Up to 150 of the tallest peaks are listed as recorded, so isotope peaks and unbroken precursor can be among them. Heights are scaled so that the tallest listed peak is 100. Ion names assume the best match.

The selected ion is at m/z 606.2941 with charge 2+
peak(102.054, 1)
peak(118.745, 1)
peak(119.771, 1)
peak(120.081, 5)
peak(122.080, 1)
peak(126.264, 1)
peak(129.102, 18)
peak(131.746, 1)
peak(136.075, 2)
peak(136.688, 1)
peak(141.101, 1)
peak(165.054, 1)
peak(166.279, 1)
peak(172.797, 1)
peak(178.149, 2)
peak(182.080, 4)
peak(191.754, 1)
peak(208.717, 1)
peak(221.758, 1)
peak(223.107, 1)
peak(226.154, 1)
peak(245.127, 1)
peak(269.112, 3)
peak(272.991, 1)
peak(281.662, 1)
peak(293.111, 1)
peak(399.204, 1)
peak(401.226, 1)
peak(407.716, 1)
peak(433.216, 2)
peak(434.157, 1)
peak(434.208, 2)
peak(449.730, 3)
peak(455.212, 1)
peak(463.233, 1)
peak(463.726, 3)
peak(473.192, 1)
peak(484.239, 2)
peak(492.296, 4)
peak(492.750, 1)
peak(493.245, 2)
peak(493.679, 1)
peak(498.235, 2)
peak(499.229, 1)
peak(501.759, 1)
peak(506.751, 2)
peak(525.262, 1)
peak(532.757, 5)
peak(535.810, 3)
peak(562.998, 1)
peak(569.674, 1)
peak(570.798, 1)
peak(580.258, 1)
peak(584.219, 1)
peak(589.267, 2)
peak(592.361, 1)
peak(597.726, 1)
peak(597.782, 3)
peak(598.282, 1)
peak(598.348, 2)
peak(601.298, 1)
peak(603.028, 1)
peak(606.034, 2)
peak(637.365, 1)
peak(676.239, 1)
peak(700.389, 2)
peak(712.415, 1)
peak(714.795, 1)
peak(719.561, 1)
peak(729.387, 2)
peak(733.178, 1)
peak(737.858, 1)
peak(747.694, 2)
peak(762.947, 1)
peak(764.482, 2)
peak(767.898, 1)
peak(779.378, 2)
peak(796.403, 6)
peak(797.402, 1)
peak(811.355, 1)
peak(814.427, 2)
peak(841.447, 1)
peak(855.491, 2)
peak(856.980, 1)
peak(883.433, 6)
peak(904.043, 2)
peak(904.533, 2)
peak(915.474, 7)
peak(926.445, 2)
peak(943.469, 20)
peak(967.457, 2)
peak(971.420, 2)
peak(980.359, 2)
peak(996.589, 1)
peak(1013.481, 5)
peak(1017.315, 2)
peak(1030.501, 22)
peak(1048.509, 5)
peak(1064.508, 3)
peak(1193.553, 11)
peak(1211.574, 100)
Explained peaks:
  182.08 y1
  269.11 y2
  811.36 y7
  967.46 y8
  1064.51 y9
  532.76 y9++
  245.13 b2
  401.23 b3
  700.39 b6
  814.43 b7
  407.72 b7++
  943.47 b8
  1030.50 b9
  399.20 b7-NH3++
  926.45 b8-NH3
  463.23 b8-H2O++
  463.73 b8-NH3++
  1013.48 b9-NH3
  506.75 b9-H2O++
  915.47 a8
  597.78 precursor-NH3++
  1211.57 precursor
  102.05 E immonium
  120.08 F immonium
  136.08 Y immonium
  598.28 precursor-NH3++ M+1
Best hit: FPRKGNNESY (confidence 99%)
Mods: none
Molecular formula: C53H78N16O17
Calculated monoisotopic mass: 1210.5731 Da
Matched intensity: 59%
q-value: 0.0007
Precursor neutral mass: 1210.574 Da

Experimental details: Conditions of this sample: organism: Homo sapiens infected with Mycobacterium bovis BCG; strain: THP-1; material: macrophage-like cells (PMA-differentiated); treatment: infection with BCG-GFP; extract: HLA class I-bound peptides (W6/32 immunoprecipitation); fraction: pooled odd HPLC fractions. There was no protease digestion in this experiment. Tandem mass spectra were obtained on Orbitrap Fusion Lumos.